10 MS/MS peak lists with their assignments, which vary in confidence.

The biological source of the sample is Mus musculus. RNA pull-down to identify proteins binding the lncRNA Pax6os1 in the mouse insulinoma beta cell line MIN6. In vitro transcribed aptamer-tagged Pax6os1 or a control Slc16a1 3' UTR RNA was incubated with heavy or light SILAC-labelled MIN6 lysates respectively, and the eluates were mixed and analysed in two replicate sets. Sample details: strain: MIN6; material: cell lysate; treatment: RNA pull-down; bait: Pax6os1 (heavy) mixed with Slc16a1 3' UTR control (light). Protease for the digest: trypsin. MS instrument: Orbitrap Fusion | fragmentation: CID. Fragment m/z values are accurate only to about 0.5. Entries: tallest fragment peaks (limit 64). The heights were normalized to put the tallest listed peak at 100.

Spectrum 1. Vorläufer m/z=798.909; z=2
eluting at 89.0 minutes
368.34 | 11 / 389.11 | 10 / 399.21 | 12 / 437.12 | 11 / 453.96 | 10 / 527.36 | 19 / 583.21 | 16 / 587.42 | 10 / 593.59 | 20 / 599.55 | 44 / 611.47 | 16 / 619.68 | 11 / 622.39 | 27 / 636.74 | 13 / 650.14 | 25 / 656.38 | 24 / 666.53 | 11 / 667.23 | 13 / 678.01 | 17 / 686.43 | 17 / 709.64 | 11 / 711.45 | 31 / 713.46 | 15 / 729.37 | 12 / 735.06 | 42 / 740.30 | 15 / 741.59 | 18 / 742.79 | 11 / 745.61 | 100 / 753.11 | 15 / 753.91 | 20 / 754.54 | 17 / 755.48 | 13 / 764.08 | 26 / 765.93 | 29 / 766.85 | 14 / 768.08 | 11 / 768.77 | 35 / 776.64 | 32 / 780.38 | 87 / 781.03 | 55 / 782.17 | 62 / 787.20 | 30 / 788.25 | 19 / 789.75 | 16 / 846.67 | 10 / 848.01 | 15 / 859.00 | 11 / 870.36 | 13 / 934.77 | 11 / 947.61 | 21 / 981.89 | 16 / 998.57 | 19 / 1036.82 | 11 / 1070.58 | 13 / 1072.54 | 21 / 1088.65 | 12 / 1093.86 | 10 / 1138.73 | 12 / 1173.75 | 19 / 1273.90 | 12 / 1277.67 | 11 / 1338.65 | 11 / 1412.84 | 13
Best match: EAVVQAEEAAAEITR(+10.01)
Reliability: low, 45%
Close rivals: none in contention
Measured neutral mass: 1595.803 Da
Fragment ions:
- y5, 599.55
- y7 +AA, 741.59
- y8 +E, 870.36
- y10 +AE, 1070.58
- b5, 527.36
- b10, 998.57
- b14, 1412.84
- b4 or y3, 399.21

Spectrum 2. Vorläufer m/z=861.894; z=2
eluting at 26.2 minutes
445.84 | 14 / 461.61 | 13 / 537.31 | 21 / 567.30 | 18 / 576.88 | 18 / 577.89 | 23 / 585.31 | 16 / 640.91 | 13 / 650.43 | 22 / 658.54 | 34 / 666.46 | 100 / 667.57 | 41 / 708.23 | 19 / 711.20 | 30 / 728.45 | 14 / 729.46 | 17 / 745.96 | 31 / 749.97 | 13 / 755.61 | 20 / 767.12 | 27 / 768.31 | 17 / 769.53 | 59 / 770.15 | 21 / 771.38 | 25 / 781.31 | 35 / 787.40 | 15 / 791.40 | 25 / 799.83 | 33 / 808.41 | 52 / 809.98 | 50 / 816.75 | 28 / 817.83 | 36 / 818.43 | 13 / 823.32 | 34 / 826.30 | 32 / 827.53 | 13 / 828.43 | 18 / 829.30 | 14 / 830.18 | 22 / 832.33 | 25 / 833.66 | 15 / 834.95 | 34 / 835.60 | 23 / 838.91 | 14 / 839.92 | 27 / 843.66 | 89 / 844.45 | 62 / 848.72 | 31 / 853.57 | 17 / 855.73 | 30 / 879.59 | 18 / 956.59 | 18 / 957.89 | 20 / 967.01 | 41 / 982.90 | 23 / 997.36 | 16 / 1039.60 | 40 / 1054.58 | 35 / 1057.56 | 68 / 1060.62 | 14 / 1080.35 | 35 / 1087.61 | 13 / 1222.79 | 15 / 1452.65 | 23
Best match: GGAPAEGEGTETPPEASR(+10.01)
Reliability: moderate, 65%
Close rivals: none in contention
Measured neutral mass: 1721.773 Da
Fragment ions:
- y6, 666.46
- y9 +TET, 997.36
- y10 +G, 1054.58
- y15^2, 769.53
- y17^2 +GA, 833.66
- b11, 956.59
- b12 +T, 1057.56
- y8-NH3, 879.59
- b9-H2O, 708.23
- b12-H2O, 1039.60
- y6 M+1, 667.57

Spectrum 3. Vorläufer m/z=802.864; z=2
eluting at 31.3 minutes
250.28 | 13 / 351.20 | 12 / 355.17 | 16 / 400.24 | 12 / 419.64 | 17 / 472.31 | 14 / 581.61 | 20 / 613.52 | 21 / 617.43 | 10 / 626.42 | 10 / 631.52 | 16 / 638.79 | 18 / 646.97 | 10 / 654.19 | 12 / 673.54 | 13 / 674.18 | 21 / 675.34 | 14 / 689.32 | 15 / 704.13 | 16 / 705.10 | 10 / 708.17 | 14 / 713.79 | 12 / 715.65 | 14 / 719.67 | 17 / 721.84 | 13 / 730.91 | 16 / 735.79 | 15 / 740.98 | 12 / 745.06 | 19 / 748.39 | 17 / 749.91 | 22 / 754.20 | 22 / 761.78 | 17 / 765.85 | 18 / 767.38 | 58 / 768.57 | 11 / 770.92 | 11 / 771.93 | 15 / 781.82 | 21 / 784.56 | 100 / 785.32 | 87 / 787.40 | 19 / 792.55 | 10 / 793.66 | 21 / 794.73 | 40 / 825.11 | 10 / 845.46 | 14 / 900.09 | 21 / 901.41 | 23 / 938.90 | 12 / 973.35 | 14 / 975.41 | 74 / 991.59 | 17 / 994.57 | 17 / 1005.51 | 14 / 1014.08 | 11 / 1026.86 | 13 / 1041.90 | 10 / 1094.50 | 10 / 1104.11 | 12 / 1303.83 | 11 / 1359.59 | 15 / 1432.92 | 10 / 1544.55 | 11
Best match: SGTEDTLM(+15.99)EENVQK(+8.01)
Reliability: low, 45%
Close rivals: none in contention
Measured neutral mass: 1603.713 Da
Fragment ions:
- y6, 754.20
- y7 +M(+15.99), 901.41
- y11, 1359.59
- y12^2 +T, 730.91
- b7, 704.13
- b5-H2O, 472.31
- prec-H2O^2, 793.66
- prec-NH3^2, 794.73

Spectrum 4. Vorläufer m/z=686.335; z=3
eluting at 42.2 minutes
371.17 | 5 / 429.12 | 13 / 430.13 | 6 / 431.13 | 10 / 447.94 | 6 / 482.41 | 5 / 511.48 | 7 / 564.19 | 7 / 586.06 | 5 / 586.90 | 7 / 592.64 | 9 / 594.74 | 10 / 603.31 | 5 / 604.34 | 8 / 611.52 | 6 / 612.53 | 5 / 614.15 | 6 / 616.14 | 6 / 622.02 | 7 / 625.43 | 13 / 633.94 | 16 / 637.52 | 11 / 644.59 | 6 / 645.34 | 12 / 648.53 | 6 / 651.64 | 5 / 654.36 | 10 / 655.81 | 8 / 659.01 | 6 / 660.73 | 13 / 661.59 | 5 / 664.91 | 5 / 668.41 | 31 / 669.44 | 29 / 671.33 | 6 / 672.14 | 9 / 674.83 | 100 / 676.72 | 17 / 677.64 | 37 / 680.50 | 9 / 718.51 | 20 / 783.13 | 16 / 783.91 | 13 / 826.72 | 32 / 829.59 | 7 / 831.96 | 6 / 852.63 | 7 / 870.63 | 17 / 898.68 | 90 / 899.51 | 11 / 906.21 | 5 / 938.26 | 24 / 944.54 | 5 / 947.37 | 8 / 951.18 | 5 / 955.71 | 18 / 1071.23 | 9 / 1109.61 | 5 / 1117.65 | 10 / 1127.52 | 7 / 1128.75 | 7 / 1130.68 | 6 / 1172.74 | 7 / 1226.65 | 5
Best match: FNGSSEDASQETVSK(+8.01)PSLR(+10.01)
Reliability: high, 90%
Close rivals: none in contention
Modifications: a heavy SILAC label on K15 and a heavy SILAC label on R19; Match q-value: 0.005; Measured neutral mass: 2055.983 Da
Fragment ions:
- y4, 482.41
- y11^2, 625.43
- y12^2 +A, 660.73
- y13^2 +D, 718.51
- y14^2 +E, 783.13
- y15^2 +S, 826.72
- y17^2 +GS, 898.68
- y18^2 +N, 955.71
- y18^3, 637.52
- b13^2, 676.72
- prec-H2O^3, 680.50

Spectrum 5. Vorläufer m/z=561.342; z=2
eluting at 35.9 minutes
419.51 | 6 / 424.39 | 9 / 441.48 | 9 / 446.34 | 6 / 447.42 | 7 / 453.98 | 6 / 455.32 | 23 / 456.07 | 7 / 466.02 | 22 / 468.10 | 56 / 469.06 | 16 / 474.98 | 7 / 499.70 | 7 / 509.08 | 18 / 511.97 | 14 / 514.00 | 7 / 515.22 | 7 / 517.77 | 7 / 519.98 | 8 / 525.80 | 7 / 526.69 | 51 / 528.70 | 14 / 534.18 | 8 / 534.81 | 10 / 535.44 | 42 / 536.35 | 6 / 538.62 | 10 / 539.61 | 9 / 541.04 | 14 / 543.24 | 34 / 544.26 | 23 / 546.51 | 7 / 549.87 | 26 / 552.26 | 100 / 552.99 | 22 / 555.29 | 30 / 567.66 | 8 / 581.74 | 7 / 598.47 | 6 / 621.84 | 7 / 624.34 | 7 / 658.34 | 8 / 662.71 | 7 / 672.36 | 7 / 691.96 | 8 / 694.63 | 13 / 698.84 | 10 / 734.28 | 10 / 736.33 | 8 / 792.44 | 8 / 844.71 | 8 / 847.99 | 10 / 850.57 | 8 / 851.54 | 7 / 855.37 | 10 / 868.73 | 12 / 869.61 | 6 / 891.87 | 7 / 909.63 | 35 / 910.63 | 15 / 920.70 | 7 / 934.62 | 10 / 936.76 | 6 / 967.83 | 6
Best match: VLSQQAAAVVK(+8.01)
Reliability: high, 95%
Close rivals: none in contention
Modifications: a heavy SILAC label on K11; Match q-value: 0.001; Measured neutral mass: 1120.669 Da
Fragment ions:
- y4, 424.39
- y7 +QAA, 694.63
- y9 +SQ, 909.63
- y10^2 +L, 511.97
- b9, 868.73
- b10 +V, 967.83
- b5-H2O, 538.62
- b9-H2O, 850.57
- prec-H2O^2, 552.26
- b9 M+1, 869.61
- y9 M+1, 910.63

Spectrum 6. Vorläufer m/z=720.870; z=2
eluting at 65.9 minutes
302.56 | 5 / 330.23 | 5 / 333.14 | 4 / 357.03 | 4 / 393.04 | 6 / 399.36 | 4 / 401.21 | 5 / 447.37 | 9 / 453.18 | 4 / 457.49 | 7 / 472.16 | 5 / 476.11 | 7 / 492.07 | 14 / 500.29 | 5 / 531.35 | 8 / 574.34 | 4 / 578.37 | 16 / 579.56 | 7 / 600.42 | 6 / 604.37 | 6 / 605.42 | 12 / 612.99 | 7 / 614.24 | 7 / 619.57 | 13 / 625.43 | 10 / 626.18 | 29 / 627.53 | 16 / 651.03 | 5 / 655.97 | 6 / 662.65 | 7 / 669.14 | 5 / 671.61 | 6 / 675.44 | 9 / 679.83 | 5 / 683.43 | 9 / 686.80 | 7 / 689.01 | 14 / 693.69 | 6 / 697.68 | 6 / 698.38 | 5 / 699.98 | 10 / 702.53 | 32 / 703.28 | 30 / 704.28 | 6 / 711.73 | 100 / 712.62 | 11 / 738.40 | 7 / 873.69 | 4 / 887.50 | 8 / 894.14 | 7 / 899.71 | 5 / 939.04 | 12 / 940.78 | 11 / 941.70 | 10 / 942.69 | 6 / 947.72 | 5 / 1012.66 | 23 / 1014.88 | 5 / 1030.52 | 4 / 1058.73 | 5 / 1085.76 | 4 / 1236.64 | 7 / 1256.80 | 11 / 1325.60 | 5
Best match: DTLVANNLDQATR(+10.01)
Reliability: very high, 99%
Close rivals: none in contention
Modifications: a heavy SILAC label on R13; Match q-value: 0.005; Measured neutral mass: 1439.725 Da
Fragment ions:
- y5, 600.42
- y9, 1012.66
- y11^2 +LV, 612.99
- b3 +DTL, 330.23
- b5 +VA, 500.29
- b12, 1256.80
- prec-H2O^2, 711.73

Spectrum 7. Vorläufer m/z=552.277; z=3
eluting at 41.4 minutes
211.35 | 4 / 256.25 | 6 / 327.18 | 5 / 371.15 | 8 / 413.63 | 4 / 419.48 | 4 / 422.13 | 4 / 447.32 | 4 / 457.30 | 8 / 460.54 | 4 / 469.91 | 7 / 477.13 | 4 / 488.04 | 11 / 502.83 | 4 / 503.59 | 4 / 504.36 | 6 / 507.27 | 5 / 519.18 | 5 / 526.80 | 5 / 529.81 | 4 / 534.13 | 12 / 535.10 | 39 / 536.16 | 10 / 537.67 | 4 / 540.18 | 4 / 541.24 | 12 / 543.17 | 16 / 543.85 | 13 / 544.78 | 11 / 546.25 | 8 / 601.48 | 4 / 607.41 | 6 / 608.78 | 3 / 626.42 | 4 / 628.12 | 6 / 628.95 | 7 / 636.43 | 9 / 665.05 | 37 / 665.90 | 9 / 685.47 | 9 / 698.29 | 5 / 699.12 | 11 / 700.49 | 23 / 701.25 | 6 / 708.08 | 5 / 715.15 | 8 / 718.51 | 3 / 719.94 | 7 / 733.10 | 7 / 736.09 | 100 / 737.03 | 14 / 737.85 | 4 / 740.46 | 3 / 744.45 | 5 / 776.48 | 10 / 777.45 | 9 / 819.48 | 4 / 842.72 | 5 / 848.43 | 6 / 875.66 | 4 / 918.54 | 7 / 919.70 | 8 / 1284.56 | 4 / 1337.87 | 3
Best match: unassigned
Measured neutral mass: 1653.809 Da

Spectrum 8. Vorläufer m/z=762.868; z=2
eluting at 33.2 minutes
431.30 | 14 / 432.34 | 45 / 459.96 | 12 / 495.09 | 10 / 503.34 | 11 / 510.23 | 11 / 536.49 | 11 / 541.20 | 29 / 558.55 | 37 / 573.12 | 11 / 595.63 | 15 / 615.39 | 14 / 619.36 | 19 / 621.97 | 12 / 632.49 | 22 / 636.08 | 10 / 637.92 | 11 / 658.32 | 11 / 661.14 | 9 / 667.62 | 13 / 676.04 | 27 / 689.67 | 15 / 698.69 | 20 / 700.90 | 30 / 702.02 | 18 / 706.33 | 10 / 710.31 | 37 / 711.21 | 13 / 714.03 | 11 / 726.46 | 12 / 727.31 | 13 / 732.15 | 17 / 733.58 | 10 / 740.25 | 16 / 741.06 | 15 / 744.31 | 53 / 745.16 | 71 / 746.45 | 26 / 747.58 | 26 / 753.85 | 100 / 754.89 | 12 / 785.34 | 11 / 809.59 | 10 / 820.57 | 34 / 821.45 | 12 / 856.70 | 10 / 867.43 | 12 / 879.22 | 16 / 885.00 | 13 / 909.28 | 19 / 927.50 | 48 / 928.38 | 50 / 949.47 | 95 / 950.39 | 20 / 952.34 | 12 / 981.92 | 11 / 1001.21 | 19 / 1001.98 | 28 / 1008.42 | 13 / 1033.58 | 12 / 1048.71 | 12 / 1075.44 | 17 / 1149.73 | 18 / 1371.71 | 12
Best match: SSSNTVESTSLYNK(+8.01)
Reliability: very high, 99%
Close rivals: none in contention
Modifications: a heavy SILAC label on K14; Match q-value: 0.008; Measured neutral mass: 1523.721 Da
Fragment ions:
- y3 +YNK(+8.01), 432.34
- y5 +SL, 632.49
- y6 +T, 733.58
- y7 +S, 820.57
- y8 +E, 949.47
- y9 +V, 1048.71
- y10 +T, 1149.73
- y12^2 +SN, 676.04
- y5-NH3, 615.39
- prec-H2O^2, 753.85
- y7 M+1, 821.45
- y8 M+1, 950.39

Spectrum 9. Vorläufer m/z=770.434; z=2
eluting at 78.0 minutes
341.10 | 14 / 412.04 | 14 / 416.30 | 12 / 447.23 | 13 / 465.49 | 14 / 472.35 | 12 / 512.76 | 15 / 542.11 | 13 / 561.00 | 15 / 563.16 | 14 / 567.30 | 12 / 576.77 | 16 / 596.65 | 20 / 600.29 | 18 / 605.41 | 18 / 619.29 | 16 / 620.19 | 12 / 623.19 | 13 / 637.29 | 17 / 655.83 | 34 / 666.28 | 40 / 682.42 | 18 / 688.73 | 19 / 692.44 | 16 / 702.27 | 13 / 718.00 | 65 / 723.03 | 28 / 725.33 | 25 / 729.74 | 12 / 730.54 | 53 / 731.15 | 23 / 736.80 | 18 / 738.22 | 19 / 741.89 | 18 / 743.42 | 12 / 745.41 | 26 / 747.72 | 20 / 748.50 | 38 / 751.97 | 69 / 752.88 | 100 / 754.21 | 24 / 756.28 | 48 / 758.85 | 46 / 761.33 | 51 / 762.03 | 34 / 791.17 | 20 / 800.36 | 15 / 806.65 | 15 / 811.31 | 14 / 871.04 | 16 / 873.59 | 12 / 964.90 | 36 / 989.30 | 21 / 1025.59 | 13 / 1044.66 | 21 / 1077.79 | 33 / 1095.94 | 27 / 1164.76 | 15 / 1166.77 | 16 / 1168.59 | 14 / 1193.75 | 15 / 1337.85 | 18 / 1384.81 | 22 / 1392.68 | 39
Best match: unassigned
Measured neutral mass: 1538.853 Da

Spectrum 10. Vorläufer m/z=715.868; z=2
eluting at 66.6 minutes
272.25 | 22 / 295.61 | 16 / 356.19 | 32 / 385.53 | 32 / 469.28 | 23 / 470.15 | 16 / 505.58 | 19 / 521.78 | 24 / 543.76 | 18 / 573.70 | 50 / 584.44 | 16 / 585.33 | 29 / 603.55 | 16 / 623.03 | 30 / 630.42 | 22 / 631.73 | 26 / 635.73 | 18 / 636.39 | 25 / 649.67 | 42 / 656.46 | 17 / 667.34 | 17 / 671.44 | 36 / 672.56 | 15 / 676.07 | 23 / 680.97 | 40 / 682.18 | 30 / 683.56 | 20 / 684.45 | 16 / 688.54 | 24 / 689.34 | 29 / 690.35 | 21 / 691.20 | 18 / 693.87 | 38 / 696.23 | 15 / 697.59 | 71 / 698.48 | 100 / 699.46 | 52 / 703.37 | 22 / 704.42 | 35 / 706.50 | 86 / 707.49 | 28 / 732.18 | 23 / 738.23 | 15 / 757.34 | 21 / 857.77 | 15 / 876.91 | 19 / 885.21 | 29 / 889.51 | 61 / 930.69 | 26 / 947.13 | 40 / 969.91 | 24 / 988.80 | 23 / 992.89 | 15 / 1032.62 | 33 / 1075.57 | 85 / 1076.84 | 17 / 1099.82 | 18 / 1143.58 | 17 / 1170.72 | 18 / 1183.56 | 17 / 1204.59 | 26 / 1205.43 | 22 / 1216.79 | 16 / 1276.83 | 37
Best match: LLESGDLSM(+15.99)NSIK(+8.01)
Reliability: very high, 99%
Close rivals: none in contention
Modifications: oxidation on M9 and a heavy SILAC label on K13; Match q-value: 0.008; Measured neutral mass: 1429.721 Da
Fragment ions:
- y4, 469.28
- y6 +SM(+15.99), 703.37
- y10, 1075.57
- y11 +E, 1204.59
- b3 +LLE, 356.19
- b12, 1276.83
- prec-H2O^2, 706.50
- y11 M+1, 1205.43